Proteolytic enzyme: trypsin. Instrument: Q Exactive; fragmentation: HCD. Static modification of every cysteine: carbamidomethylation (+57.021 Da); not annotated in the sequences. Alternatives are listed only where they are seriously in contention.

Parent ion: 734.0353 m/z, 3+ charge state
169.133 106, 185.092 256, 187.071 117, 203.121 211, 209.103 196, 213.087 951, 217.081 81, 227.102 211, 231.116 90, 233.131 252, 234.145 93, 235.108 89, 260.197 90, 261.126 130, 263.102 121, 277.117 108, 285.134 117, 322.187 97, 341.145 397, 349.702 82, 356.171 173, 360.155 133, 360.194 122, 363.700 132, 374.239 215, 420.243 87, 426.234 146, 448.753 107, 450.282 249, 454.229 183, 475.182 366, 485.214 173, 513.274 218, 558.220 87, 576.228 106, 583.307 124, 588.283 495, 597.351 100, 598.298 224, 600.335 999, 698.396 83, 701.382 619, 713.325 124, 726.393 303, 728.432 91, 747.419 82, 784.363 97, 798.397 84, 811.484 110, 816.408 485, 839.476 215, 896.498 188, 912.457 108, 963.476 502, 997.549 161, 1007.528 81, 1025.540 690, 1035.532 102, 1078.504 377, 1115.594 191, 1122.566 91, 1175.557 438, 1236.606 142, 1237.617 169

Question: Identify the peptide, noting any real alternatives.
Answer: KIAHFEIGEPDFDTPENIK
Certainty: 99%
Alternative assignments: n/a

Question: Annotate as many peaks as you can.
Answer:
260.197 y2
374.239 y3
600.335 y5
701.382 y6
816.408 y7
963.476 y8
1078.504 y9
1175.557 y10
588.283 y10²⁺
450.282 b4
597.351 b5
726.393 b6
363.700 b6²⁺
839.476 b7
420.243 b7²⁺
896.498 b8
448.753 b8²⁺
1025.540 b9
513.274 b9²⁺
1237.617 b11
583.307 y5-NH3
798.397 y7-H2O
1007.528 b9-H2O
698.396 a6
811.484 a7
997.549 a9
185.092 PD-CO internal
187.071 GE internal
209.103 AH internal
213.087 PD internal
217.081 DT internal
227.102 EP internal
235.108 DF-CO internal
263.102 DF internal
277.117 FE internal
285.134 HF internal
322.187 IAH internal
341.145 PEN internal
356.171 AHF internal
360.155 PDF internal
454.229 PENI internal
475.182 PDFD internal
485.214 AHFE internal
576.228 PDFDT internal

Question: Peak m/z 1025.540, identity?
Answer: The peak at m/z 1025.540 is the ion b9, which here means the first 9 residues (KIAHFEIGE), charge 1+.

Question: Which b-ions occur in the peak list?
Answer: b4, b5, b6, b7, b8, b9 and b11.

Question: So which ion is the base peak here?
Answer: What appears at m/z 600.335 is y5, namely the last 5 residues (PENIK), charge 1+.

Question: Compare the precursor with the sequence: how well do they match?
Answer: By calculation the m/z is 734.0355, which means an error of -0.3 ppm.